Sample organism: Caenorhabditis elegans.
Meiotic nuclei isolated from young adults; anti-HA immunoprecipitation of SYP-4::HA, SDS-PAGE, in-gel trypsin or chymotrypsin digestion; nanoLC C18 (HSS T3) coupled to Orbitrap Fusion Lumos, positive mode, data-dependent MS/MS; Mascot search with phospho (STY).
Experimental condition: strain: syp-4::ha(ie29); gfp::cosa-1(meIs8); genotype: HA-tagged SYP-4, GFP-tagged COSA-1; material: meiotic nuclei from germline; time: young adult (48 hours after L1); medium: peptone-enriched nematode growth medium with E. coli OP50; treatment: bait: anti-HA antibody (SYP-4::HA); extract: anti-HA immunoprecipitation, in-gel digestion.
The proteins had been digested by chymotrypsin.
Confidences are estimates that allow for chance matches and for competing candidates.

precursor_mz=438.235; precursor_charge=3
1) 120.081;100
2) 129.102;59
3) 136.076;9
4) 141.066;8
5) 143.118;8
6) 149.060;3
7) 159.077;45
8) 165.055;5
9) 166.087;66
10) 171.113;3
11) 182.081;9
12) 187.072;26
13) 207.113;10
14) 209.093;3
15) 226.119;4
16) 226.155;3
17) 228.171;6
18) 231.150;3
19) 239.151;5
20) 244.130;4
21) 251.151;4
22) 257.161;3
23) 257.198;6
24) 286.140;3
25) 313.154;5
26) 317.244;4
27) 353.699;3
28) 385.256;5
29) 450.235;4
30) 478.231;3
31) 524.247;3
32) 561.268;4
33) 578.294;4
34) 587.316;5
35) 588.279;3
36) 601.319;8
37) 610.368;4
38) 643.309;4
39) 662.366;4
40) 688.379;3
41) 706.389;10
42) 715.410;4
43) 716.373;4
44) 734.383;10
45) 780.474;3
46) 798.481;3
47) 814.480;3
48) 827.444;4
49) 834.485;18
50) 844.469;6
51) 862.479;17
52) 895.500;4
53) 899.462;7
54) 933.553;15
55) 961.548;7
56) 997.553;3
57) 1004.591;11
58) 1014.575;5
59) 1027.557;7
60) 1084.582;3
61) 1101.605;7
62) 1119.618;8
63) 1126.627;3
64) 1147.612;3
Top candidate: DAVKKQKDSFF (secure, 99%)
PTMs: none
Formula: C60H93N15O18
Monoisotopic mass: 1311.6823 Da
Bonds covered: 7 of 10
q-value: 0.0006
Protein: NUC153 domain-containing protein (CELE_K07F5.14, Q21298)
Protein positions: 392-402
Taxon: Caenorhabditis elegans
Neutral mass: 1311.683 Da
Order not fixed by the main ion series: D1-A2, K5-Q6, D8-S9
Peak identities: 166.087: y1, 313.154: y2, 643.309: y5, 899.462: y7, 450.235: y7(2+), 1027.557: y8, 1126.627: y9, 187.072: b2, 286.140: b3, 798.481: b7, 1147.612: b10, 780.474: b7-18, 895.500: b8-18, 159.077: a2, 1119.618: a10, 143.118: int(AV-28), 171.113: int(AV), 228.171: int(VK), 244.130: int(KD), 257.161: int(KQ), 257.198: int(KK), 385.256: int(KKQ), 478.231: int(KDSF), 120.081: Imm-F